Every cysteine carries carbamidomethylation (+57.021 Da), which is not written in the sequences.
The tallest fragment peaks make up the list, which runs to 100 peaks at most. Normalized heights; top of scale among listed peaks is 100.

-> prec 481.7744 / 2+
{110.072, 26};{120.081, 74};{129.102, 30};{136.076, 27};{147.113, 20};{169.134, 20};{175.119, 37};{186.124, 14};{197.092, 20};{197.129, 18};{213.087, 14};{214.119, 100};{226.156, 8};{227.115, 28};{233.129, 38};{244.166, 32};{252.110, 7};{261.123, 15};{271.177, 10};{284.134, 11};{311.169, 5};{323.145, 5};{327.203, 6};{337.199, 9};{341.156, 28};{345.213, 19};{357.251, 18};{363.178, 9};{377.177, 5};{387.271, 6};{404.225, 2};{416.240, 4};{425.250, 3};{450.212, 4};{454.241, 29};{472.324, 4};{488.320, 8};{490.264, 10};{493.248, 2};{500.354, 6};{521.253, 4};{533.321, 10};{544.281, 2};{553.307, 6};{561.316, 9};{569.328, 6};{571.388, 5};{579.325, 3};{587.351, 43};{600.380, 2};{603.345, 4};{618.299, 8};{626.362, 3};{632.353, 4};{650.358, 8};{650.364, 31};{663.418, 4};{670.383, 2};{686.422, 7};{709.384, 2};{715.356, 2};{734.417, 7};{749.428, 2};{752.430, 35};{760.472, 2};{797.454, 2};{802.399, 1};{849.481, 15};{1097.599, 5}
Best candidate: VNVPVIGGHA
Assignment confidence: 0.99
Modifications: none
Formula: C43H71N13O12
Matched intensity: 34%
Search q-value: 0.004
Protein match: Malate dehydrogenase, mitochondrial (Mdh2, P08249)
Position in protein: 192-201
Organism: Mus musculus
Measured neutral mass: 961.534 Da
Termini: one end was not made by the enzyme
Order not shown by the fragments: V1-N2, H9-A10
Fragment assignments: 227.115 y_2; 284.134 y_3; 341.156 y_4; 454.241 y_5; 553.307 y_6; 650.364 y_7; 749.428 y_8; 214.119 b_2; 323.145 y_4-H2O; 197.092 b_2-NH3; 186.124 a_2; 252.110 int GGH; 311.169 int NVP; 327.203 int VIGG; 561.316 int PVIGGH; 110.072 Imm-H

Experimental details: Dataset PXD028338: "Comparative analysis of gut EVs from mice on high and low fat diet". Source organism: Mus musculus. The sample: material: small intestine-derived extracellular vesicles; treatment: high-fat diet; extract: ultracentrifugation and sucrose cushion EV pellet. Peptides were generated by digestion with trypsin. Instrument used: Q Exactive HF.